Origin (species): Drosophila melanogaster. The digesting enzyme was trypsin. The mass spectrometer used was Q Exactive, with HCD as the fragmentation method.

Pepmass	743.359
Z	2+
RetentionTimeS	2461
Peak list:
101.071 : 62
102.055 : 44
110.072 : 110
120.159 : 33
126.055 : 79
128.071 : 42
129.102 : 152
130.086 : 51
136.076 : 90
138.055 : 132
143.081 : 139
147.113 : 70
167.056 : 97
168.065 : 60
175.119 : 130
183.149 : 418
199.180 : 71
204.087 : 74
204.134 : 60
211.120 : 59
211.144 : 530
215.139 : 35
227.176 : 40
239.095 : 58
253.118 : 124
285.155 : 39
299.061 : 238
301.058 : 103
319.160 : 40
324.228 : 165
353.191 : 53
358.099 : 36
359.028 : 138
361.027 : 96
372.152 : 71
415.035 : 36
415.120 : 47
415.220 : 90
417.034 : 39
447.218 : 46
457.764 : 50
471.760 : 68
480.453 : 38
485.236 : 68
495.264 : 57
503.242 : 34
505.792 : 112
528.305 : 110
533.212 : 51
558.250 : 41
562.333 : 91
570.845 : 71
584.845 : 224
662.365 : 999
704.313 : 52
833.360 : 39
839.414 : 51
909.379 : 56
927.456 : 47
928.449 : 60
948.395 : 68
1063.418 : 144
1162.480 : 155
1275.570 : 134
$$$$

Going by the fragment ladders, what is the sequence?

Precursor: m/z 743.359; charge: 2+; neutral mass: 1484.703 Da.

Reading from the C-terminal end, the y series starts at water plus a proton (19.018):
y1 147.113: +128.095 = K
y2 204.134: +57.021 = G
y3 319.160: +115.026 = D
y4 447.218: +128.058 = Q
y6 704.313: +257.095 = perhaps E + Q (order unknown)
y7 833.360: +129.047 = E
y8 948.395: +115.035 = D
y9 1063.418: +115.023 = D
y10 1162.480: +99.062 = V
y11 1275.570: +113.090 = L/I
Whole peptide (MH+) minus the last y ion: 210.14 = perhaps L/I + P (order unknown)

The b ions, taken from the N-terminus, build up from a proton (1.007):
b2 211.144: +210.137 = perhaps L/I + P (order unknown)
b3 324.228: +113.084 = L/I

Sequence with mass gaps: <gap 210.137>LVDDE<gap 257.095>QDGK. Mass does not tell L from I, so L stands for either.

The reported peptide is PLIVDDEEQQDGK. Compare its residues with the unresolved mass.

210.137: PL, 210.137 by calculation
257.095: EQ, 257.101 by calculation
Whole peptide: calculated 1484.699 Da, measured 1484.703.

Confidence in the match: very strong
Annotated peaks:
immonium Q	101.07
immonium E	102.06
y1-H2O	129.10
y1-NH3	130.09
y1	147.11
a2	183.15
y2	204.13
b2	211.14
y3	319.16
b3	324.23
internal QQD	372.15
y4	447.22
y5-NH3	558.25
y6	704.31
y7	833.36
y8	948.40
y9	1063.42
y10	1162.48
y11	1275.57